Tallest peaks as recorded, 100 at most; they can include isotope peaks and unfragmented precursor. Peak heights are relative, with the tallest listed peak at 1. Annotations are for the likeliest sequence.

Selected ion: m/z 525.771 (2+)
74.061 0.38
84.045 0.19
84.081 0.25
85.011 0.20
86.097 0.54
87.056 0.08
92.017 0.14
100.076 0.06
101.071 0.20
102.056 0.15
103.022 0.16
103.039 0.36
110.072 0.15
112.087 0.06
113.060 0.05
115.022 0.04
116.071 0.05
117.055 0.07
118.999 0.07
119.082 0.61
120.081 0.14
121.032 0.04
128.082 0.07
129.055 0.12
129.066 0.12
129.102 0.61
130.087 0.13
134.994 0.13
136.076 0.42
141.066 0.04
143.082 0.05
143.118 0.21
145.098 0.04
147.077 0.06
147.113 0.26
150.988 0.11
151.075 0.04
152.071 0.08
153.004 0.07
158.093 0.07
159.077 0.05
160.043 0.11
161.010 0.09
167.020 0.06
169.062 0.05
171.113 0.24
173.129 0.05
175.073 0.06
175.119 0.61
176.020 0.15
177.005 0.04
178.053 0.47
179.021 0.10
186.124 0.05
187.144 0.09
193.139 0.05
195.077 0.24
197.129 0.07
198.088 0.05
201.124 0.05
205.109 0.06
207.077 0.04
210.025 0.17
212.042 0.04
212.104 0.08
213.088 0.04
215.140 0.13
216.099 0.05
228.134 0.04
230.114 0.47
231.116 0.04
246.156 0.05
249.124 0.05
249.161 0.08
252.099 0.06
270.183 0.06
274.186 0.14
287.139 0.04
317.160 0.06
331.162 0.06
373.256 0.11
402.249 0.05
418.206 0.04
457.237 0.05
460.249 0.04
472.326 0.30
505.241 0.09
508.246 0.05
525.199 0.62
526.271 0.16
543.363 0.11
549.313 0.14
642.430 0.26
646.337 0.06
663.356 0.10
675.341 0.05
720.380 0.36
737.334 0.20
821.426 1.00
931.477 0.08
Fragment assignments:
175.119 → y1
274.186 → y2
402.249 → y3
549.313 → y4
663.356 → y5
720.380 → y6
821.426 → y7
230.114 → b2
331.162 → b3
158.093 → y1-NH3
646.337 → y5-NH3
931.477 → y8-H2O
212.104 → b2-H2O
213.088 → b2-NH3
74.061 → a1
84.045 → Imm-Q-NH3
87.056 → Imm-N
101.071 → Imm-Q
112.087 → Imm-R-NH3
120.081 → Imm-F
231.116 → b2 isotope
Proposed sequence: TQTGNFQVR
Estimated probability: 0.99
Other possibilities: n/a
Chemical formula: C44H71N15O15 | Calculated mass: 1049.5254 Da | Intensity explained: 29% | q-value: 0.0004 | Stretches of unproven order: T1-Q2

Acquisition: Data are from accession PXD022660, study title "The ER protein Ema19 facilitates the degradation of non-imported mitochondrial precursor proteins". Species listed for the study: Chlamydomonas reinhardtii and Saccharomyces cerevisiae. Sample conditions: material: cell lysate; medium: full medium with 2% glucose; extract: GFP-Trap co-immunoprecipitation, on-bead tryptic digest. Digestion enzyme: trypsin. Data acquired on Q Exactive HF. Fragment peaks have been charge-reduced to 1+ wherever their charge could be determined.